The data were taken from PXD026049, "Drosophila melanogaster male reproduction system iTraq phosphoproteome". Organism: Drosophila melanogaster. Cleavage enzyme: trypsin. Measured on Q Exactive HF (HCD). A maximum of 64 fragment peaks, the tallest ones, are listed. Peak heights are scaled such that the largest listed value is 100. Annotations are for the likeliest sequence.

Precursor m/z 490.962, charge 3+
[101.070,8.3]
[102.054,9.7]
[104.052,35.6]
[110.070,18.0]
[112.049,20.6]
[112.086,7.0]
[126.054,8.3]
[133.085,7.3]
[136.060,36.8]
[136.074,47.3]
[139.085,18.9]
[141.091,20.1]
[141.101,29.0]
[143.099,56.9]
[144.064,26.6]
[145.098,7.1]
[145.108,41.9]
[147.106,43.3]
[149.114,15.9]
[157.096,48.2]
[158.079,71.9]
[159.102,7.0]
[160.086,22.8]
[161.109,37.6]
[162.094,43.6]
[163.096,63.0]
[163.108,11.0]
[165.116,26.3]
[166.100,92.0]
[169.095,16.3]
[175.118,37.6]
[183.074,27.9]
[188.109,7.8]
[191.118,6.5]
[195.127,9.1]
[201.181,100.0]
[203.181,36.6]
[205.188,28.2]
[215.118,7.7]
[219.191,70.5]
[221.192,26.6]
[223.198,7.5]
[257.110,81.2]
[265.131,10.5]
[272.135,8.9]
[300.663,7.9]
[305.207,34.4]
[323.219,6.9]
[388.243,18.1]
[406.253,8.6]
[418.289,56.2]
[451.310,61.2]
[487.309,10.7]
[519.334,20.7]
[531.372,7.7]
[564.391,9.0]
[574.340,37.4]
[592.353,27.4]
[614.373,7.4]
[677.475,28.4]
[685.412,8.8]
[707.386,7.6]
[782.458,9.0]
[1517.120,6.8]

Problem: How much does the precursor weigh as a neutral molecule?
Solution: 1469.864 Da, from (m/z − 1.00728) × 3.

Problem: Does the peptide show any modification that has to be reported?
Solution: Yes, the following: an iTRAQ 8-plex tag on the N-terminus and an iTRAQ 8-plex tag on K8.

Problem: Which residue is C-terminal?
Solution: That is lysine (K).

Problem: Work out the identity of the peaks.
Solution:
* 451.310 = y1
* 614.373 = y2
* 685.412 = y3
* 782.458 = y4
* 418.289 = b1
* 592.353 = b3
* 487.309 = b2-H2O
* 574.340 = b3-H2O
* 136.074 = immonium Y
* 305.207 = tag ion

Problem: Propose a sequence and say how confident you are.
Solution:
1) (+304.21)-LSSPPAYK(+304.21) 0.99